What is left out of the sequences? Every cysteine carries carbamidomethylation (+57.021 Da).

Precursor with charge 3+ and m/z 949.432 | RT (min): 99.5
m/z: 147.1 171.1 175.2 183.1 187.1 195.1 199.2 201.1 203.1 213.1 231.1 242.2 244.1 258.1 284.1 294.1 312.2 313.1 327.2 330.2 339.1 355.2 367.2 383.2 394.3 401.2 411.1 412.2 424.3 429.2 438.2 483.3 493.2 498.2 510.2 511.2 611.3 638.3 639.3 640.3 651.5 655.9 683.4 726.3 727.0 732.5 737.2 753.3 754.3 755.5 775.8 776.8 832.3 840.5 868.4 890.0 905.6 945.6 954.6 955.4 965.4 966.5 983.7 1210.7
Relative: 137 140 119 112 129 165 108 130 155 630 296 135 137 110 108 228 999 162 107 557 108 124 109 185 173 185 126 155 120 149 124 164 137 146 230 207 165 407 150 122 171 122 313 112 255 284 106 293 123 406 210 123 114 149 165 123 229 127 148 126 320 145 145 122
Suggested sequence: ETVVSGPLGVEDISPSM(+15.99)S(+79.97)PDDKSFTR, 65%; or ETVVSGPLGVEDISPS(+79.97)M(+15.99)SPDDKSFTR, 10%; or ETVVSGPLGVEDIS(+79.97)PSM(+15.99)SPDDKSFTR, 10%; or ETVVSGPLGVEDISP(+15.99)SMS(+79.97)PDDKSFTR, 5%
Localization is not certain.
Explained peaks, assuming the first: 175.2 y(1); 510.2 y(4); 638.3 y(5); 753.3 y(6); 868.4 y(7); 965.4 y(8); 483.3 y(8)++; 832.3 y(14)++; 890.0 y(15)++; 954.6 y(16)++; 231.1 b(2); 330.2 b(3); 429.2 b(4); 840.5 b(9); 258.1 y(2)-H2O; 493.2 y(4)-NH3; 905.6 y(16)-H3PO4++; 213.1 b(2)-H2O; 312.2 b(3)-H2O; 498.2 b(5)-H2O; 203.1 a(2); 401.2 a(4); 683.4 b(14)-H2O++ or y(12)-H3PO4++; 639.3 y(5) M+1; 754.3 y(6) M+1; 966.5 y(8) M+1

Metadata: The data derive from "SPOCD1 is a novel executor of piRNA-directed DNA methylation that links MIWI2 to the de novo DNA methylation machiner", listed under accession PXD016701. Species: Mus musculus. Sample details: material: foetal testis; time: embryonic day 16.5; genotype: Spocd1 HA-tagged (Spocd1HA/+); treatment: benzonase; extract: anti-HA immunoprecipitation. Protease: trypsin. Data were collected with HCD fragmentation on Orbitrap Fusion Lumos. Fragment masses are of low resolution, good to about 0.5 m/z.